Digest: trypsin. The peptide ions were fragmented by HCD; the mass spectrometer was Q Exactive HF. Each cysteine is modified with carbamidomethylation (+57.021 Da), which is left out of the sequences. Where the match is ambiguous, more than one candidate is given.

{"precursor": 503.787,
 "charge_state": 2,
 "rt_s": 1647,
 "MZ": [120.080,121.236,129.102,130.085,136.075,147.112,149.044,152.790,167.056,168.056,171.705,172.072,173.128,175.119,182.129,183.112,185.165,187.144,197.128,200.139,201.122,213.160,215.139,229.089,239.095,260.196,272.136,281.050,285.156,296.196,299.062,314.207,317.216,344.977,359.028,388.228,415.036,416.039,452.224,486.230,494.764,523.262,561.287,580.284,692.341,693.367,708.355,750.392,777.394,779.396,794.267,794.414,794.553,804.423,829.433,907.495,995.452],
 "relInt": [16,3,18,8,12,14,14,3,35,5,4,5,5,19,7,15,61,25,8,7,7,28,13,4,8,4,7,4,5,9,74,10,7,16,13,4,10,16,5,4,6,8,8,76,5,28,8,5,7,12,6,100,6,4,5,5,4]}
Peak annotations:
175.119: y1
452.224: y3
523.262: y4
580.284: y5
693.367: y6
794.414: y7
907.495: y8
213.160: b2
314.207: b3
272.136: y2-NH3
777.394: y7-NH3
296.196: b3-H2O
185.165: a2
187.144: IT-CO internal
197.128: IT-H2O internal
215.139: IT internal
136.075: immonium Y
Call: VITIGAYNR
Reliability: 99%
Formula: C45H75N13O13; Theoretical neutral mass: 1005.5607 Da; Matched intensity: 51%; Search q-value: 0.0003; Order taken from the database: Y7-N8